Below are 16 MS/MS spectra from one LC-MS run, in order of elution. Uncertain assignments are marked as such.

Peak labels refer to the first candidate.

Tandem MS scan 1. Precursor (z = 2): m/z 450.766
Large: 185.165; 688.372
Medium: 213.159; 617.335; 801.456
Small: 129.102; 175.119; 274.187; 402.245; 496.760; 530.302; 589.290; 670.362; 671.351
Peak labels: y1+ = 175.119, a2+ = 185.165, b2+ = 213.159, y2+ = 274.187, y3+ = 402.245, y4+ = 530.302, y5+ = 617.335, y6-H2O+ = 670.362, y6-NH3+ = 671.351, y6+ = 688.372, y7+ = 801.456
ID: VIASQQVR (0.99)

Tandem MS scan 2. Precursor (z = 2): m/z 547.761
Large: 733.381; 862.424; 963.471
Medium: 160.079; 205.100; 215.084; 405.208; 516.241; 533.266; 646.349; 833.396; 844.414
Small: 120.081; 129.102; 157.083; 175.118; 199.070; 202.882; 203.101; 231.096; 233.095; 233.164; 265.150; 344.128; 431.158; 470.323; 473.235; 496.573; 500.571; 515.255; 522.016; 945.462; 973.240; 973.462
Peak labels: y1+ = 175.118, int(TE-CO) = 203.101, a2+ = 205.100, b2-H2O+ = 215.084, int(TE) = 231.096, b2+ = 233.095, b3-H2O+ = 344.128, y3+ = 405.208, b4-H2O+ = 431.158, y8-H2O++ = 473.235, y4-H2O+ = 515.255, y4-NH3+ = 516.241, y4+ = 533.266, y5+ = 646.349, y6+ = 733.381, y7-H2O+ = 844.414, y7+ = 862.424, y8-H2O+ = 945.462, y8+ = 963.471
ID: MTESLQTER (0.99)

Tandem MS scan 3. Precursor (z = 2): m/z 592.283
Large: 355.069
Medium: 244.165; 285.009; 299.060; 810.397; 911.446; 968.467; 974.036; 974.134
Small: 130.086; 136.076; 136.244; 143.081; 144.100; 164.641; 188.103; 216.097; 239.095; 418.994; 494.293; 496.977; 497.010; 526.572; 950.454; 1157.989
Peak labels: y1-NH3+ = 130.086, Imm-Y = 136.076, a2+ = 188.103, b2+ = 216.097, y4+ = 494.293, y8+ = 810.397, y9+ = 911.446, y10-H2O+ = 950.454, y10+ = 968.467
ID: NTGTGSGDYAIK (0.90)

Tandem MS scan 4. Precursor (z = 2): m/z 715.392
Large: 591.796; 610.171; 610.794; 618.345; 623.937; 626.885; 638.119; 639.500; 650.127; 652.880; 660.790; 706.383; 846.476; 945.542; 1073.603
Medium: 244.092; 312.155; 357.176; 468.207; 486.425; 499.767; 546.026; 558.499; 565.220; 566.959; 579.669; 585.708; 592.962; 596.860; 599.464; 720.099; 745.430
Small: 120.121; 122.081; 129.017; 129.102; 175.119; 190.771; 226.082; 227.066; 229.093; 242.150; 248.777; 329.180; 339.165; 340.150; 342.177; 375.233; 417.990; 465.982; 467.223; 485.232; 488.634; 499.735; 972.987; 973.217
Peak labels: y1+ = 175.119, b2-H2O+ = 226.082, b2-NH3+ = 227.066, b2+ = 244.092, a3+ = 329.180, b3-H2O+ = 339.165, b3-NH3+ = 340.150, int(LNN) = 342.177, b3+ = 357.176, b4-H2O+ = 467.223, b4-NH3+ = 468.207, b4+ = 485.232, p-H2O++ = 706.383, y6+ = 745.430, y7+ = 846.476, y8+ = 945.542, y9+ = 1073.603
ID: QDIQVTTLNNKR (0.99)

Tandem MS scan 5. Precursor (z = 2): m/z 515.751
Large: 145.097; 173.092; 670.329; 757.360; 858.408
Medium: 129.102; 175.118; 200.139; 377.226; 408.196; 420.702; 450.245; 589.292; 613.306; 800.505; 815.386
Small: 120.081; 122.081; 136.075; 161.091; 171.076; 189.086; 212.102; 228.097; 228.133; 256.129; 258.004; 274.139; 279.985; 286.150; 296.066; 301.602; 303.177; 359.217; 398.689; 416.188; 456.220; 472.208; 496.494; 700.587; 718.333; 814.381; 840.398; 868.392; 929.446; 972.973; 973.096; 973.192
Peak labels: Imm-F = 120.081, Imm-Y = 136.075, a2+ = 145.097, int(TS-CO) = 161.091, int(TS-H2O) = 171.076, b2+ = 173.092, y1+ = 175.118, int(TS) = 189.086, b3-H2O+ = 256.129, b3+ = 274.139, y2-NH3+ = 286.150, y2+ = 303.177, y7-H2O++ = 420.702, y3+ = 450.245, y8-H2O++ = 456.220, y4+ = 613.306, y5+ = 670.329, y6+ = 757.360, y7-H2O+ = 840.398, y7+ = 858.408, y8+ = 929.446
ID: TATSGYFQR (0.99)

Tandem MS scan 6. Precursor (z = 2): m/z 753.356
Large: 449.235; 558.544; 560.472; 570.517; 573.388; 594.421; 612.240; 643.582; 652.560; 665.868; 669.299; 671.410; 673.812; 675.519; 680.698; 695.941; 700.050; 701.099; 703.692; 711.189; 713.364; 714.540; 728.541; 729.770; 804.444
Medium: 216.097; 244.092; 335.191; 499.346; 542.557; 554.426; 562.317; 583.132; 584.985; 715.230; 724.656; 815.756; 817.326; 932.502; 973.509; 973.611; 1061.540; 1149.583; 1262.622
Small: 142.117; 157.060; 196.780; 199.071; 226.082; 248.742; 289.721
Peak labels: a2+ = 216.097, b2-H2O+ = 226.082, b2+ = 244.092, y3+ = 335.191, y4+ = 449.235, y5+ = 562.317, y7+ = 804.444, y8+ = 932.502, y9+ = 1061.540, y11+ = 1262.622
ID: NENSEQELINSTK (0.90)

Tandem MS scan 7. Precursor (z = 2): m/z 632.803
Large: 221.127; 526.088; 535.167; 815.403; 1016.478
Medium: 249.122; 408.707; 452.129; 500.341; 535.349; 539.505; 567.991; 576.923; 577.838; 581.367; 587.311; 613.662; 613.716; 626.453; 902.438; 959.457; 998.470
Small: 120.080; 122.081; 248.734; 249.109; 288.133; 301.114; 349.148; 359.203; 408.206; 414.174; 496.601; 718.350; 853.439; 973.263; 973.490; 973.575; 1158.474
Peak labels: Imm-F = 120.080, a2+ = 221.127, b2+ = 249.122, b3-H2O+ = 288.133, int(FGGS) = 349.148, y9++ = 408.206, y7+ = 587.311, y8+ = 718.350, y9+ = 815.403, y10+ = 902.438, y11+ = 959.457, y12-H2O+ = 998.470, y12+ = 1016.478
ID: TFGGSPMGPAGTGK (0.90)

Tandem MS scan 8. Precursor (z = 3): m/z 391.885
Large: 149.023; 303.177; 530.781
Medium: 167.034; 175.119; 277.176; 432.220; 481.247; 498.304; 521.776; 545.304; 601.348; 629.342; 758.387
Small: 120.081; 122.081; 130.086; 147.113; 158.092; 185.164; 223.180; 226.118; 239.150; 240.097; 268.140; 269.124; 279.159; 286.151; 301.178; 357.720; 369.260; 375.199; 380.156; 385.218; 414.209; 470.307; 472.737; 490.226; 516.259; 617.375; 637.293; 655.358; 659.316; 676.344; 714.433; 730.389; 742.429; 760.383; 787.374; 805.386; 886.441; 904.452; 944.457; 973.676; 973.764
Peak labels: y1-NH3+ = 158.092, y1+ = 175.119, a2+ = 185.164, y2-NH3+ = 286.151, y2+ = 303.177, b3+ = 369.260, int(VRE) = 385.218, y3-H2O+ = 414.209, y3+ = 432.220, a4+ = 470.307, y7-NH3++ = 472.737, y7++ = 481.247, b4+ = 498.304, int(VREM) = 516.259, y8-H2O++ = 521.776, y8++ = 530.781, y4+ = 545.304, a5+ = 601.348, b5+ = 629.342, y5-NH3+ = 659.316, y5+ = 676.344, a6+ = 714.433, b6+ = 742.429, y6-H2O+ = 787.374, y6+ = 805.386, y7-NH3+ = 944.457
ID: IVREMLEQR (0.99)

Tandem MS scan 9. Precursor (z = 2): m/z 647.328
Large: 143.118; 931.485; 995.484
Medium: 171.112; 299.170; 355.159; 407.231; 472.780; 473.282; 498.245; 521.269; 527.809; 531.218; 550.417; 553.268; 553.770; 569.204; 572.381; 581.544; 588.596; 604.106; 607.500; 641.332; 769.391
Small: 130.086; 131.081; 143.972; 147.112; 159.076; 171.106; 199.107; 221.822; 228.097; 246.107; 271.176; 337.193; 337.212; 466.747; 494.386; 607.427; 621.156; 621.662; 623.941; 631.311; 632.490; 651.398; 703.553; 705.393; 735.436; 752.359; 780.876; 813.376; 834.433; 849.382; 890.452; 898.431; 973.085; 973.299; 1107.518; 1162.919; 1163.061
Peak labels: y1-NH3+ = 130.086, a2+ = 143.118, y1+ = 147.112, b2+ = 171.112, a3+ = 271.176, b3+ = 299.170, int(QPE) = 355.159, y3+ = 407.231, y8++ = 498.245, y9-H2O++ = 553.268, y5+ = 641.332, y6-CH4SO+ = 705.393, y6-NH3+ = 752.359, y6+ = 769.391, y7-CH4SO+ = 834.433, y7+ = 898.431, y8-CH4SO+ = 931.485, y8+ = 995.484
ID: GLQPEQSFM[+15.9949]IK (0.99)

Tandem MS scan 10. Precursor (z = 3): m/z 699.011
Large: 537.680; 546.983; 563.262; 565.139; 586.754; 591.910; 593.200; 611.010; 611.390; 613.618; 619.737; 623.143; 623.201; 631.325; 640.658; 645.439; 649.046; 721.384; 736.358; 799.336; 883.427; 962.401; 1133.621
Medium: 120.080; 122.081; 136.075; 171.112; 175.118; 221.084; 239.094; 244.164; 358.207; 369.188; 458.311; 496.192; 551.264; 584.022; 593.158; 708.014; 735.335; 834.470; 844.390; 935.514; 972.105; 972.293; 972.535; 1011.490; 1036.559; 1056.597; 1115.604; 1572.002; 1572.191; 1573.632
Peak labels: Imm-Y = 136.075, y2+ = 244.164, y3+ = 358.207, y6+ = 721.384, b7-CH4SO+ = 735.335, b7+ = 799.336, y7+ = 834.470, y8+ = 935.514, b8+ = 962.401, y9+ = 1036.559, y10-H2O+ = 1115.604, y10+ = 1133.621
ID: ATM[+15.9949]HDVQYPTTISYINPK (0.90)

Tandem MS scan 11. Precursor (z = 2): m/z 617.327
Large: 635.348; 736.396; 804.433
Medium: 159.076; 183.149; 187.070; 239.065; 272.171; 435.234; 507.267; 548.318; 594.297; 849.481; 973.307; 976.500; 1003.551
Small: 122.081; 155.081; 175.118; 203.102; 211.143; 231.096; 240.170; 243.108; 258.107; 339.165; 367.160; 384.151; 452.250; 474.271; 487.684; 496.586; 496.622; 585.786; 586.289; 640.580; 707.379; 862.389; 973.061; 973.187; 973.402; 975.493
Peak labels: int(GP) = 155.081, int(TG) = 159.076, y1+ = 175.118, int(PL-CO) = 183.149, a2+ = 203.102, int(PL) = 211.143, b2+ = 231.096, y2+ = 272.171, b4-H2O+ = 367.160, y3+ = 435.234, y4+ = 548.318, y5+ = 635.348, y6+ = 736.396, y7+ = 849.481, y9+ = 1003.551
ID: ETGPLTSLYPR (0.99)
Another precursor seems to contribute: DAAGNPLSGFQR (2+, m/z 616.80): b2+ = 187.070, b3+ = 258.107, y4+ = 507.267, y5+ = 594.297, y6+ = 707.379, y7+ = 804.433, y9+ = 975.493

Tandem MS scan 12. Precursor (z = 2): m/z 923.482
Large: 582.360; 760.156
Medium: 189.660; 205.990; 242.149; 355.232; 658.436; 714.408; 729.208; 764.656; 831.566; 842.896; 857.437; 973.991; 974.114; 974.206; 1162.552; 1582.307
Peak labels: b2+ = 242.149, b3+ = 355.232, b5+ = 582.360
ID: LQLLNYDSSTEPPIQK (0.60)

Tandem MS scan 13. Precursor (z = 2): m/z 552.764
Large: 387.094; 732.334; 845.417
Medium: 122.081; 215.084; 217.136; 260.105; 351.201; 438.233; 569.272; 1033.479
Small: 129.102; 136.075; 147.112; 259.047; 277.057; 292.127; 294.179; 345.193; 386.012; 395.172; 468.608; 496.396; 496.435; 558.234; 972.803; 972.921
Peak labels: y1-H2O+ = 129.102, Imm-Y = 136.075, y1+ = 147.112, b3+ = 260.105, int(SGF) = 292.127, y2+ = 294.179, y3+ = 351.201, y4+ = 438.233, y5+ = 569.272, y6+ = 732.334, y7+ = 845.417, y9+ = 1033.479
ID: AGMIYMSGFK (0.99)

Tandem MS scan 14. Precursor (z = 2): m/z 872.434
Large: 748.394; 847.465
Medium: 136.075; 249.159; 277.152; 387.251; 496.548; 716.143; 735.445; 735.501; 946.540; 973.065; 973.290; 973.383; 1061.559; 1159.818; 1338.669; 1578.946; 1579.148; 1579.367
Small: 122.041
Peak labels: Imm-Y = 136.075, a2+ = 249.159, b2+ = 277.152, y6+ = 748.394, y7+ = 847.465, y8+ = 946.540, y9+ = 1061.559, y11+ = 1338.669
ID: YIENYDVVPYEAIR (0.90)

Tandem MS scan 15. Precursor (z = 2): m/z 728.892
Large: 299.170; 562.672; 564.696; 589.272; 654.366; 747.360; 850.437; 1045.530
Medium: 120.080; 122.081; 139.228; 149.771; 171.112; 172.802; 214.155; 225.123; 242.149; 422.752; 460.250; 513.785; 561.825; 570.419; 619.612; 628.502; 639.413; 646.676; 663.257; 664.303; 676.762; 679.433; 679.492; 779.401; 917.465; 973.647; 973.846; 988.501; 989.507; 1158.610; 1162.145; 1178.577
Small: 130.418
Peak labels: b2+ = 171.112, int(LGA) = 242.149, b3+ = 299.170, y4+ = 460.250, y7+ = 747.360, y9+ = 917.465, y10+ = 988.501, y10+ isotope = 989.507, y11+ = 1045.530, y12+ = 1158.610
ID: GLQLGAGLTADGVER (0.99)

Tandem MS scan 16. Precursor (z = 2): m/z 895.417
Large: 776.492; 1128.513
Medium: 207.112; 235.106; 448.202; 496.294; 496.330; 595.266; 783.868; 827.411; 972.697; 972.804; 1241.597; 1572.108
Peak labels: a2+ = 207.112, b2+ = 235.106, y4+ = 448.202, y5+ = 595.266, y10+ = 1128.513, y11+ = 1241.597
ID: AYANEIFSDALFEDGK (0.90)

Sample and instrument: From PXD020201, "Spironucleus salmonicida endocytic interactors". The sample was prepared from Spironucleus salmonicida. enzyme=trypsin. What were the spectra measured on? Orbitrap Fusion Lumos.